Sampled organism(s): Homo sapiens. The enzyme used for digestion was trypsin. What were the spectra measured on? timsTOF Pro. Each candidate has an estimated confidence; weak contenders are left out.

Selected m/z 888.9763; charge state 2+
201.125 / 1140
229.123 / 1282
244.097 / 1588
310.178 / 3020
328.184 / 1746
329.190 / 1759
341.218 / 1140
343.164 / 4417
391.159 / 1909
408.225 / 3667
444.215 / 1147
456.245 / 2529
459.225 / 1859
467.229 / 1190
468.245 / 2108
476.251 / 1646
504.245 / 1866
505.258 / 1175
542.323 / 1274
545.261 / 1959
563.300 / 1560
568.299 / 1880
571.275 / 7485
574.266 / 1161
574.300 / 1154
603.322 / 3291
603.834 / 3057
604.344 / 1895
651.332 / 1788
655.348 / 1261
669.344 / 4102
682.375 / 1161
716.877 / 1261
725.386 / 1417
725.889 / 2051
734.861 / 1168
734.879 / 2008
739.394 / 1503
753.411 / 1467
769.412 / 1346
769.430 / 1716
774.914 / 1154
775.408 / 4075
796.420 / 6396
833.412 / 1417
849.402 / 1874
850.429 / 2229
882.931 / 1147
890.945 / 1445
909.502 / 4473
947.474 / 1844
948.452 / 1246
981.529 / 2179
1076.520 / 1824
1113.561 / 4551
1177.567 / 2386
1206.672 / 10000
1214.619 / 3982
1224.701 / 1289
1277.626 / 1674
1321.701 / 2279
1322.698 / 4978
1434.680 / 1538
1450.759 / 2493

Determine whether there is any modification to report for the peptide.
The answer is no.

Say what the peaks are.
y2 +YK = 310.178 | y4 +SA = 468.245 | y6 +TI = 682.375 | y7 +G = 739.394 | y8 +G = 796.420 | y9 +L = 909.502 | y12 +PSL = 1206.672 | y12^2 = 603.834 | y13 +D = 1321.701 | y14^2 +Q = 725.386 | y15^2 +V = 774.914 | b2 +DL = 229.123 | b3 +V = 328.184 | b4 +Q = 456.245 | b5 +D = 571.275 | b9 = 981.529 | y14-17^2 = 716.877 | b8-18 = 850.429 | b15-17 = 1450.759 | a2 = 201.125 | internal-LVQ = 341.218 | internal-VQD = 343.164 | y14^2 M+1 = 725.889

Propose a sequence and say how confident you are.
DLVQDPSLLGGTISAYK
Conf.: 99%

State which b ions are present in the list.
b2, b3, b4, b5 and b9.

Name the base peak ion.
For m/z 1206.672, the assignment is y12: the last 12 residues (PSLLGGTISAYK), charge 1+.

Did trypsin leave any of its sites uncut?
No.